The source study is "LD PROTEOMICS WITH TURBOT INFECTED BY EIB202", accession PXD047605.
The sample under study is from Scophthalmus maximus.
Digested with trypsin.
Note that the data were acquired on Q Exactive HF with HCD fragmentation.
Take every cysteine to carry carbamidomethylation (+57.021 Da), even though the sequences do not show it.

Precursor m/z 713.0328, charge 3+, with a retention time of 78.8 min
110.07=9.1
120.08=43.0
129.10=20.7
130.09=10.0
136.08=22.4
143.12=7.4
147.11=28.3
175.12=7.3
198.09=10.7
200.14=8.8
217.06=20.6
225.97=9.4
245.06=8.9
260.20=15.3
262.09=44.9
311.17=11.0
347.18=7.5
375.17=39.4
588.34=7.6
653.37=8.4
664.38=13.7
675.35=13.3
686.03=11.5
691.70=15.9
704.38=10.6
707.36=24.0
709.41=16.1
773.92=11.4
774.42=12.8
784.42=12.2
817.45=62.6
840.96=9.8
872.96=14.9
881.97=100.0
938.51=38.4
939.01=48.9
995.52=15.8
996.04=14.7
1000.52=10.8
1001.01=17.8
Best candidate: M[+15.9949]NIESEIEAVREELAFLK (almost certain)
Elemental formula: C93H153N23O32S | Error: -0.3 ppm | Bond coverage: 9 of 17 | Residues the ladder does not order: I7-E8, A9-F16
Matched peaks: 881.97 is y15²⁺, 817.45 is y14²⁺, 939.01 is y16²⁺ iso1, 262.09 is b2, 120.08 is imm(F), 375.17 is b3, 938.51 is y16²⁺, 147.11 is y1, 707.36 is precursor-NH3³⁺, 129.10 is y1-H2O, 709.41 is y12²⁺, 691.70 is precursor-CH4SO³⁺, 995.52 is y17²⁺, 260.20 is y2, 872.96 is y15-H2O²⁺, 774.42 is y13²⁺ iso1, 773.92 is y13²⁺, 311.17 is b3-CH4SO, 198.09 is b2-CH4SO, 130.09 is y1-NH3, 245.06 is b2-NH3, 588.34 is y10²⁺, 347.18 is a3